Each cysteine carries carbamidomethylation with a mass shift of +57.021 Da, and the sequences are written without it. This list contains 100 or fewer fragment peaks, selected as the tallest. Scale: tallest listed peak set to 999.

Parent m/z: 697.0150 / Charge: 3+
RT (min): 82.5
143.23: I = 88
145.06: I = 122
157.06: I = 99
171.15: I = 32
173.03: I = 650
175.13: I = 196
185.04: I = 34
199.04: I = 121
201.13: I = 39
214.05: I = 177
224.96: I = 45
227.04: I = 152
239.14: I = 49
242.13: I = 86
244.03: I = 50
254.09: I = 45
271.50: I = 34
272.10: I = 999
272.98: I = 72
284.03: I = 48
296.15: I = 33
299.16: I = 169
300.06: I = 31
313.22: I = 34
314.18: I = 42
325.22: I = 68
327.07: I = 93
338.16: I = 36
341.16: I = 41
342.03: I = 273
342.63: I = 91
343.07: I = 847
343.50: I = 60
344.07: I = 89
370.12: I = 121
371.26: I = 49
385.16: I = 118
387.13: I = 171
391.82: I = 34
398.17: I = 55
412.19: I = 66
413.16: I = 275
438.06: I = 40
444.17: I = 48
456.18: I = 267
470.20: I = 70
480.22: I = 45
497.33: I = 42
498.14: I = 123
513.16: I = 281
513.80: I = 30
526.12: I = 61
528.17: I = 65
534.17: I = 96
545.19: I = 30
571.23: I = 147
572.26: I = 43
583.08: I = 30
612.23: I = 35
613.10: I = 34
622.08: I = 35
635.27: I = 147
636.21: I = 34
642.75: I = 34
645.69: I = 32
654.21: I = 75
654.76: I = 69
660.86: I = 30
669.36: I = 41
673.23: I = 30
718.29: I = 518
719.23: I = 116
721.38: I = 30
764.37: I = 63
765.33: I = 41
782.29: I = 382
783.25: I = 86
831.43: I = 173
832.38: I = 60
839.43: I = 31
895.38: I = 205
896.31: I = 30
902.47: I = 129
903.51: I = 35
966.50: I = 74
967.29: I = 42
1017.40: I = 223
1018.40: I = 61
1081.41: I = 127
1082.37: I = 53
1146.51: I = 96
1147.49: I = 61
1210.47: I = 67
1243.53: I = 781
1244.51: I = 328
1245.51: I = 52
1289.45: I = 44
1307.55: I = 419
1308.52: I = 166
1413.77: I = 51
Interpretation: [+43.0058]-EVALGVGIPEDAIFTM[+15.9949]PDR (prob. 0.90)
Modified residues: carbamylation on the N-terminus and oxidation on M16 | Chemical formula: C91H145N23O31S | Precursor mass error: +1.6 ppm | Matched intensity: 47% | Backbone bonds with an ion: 17 of 18 | Precursor neutral mass: 2088.023 Da | Stretches of unproven order: P17-D18
Peak annotations: 145.06: a1, 157.06: y1-H2O, 173.03: b1, 175.13: y1, 244.03: a2, 254.09: b2-H2O, 272.10: b2, 343.07: b3, 370.12: y3-NH3, 387.13: y3, 456.18: b4, 513.16: b5, 534.17: y4, 612.23: b6, 635.27: y5, 636.21: y5 iso1, 669.36: b7, 782.29: y6, 783.25: y6 iso1, 895.38: y7, 896.31: y7 iso1, 966.50: y8, 1081.41: y9, 1082.37: y9 iso1, 1210.47: y10, 1307.55: y11, 1308.52: y11 iso1

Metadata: Proteolysis: trypsin. Fragment ions were generated by HCD. Low-resolution MS/MS; allow 0.5 m/z on fragment masses.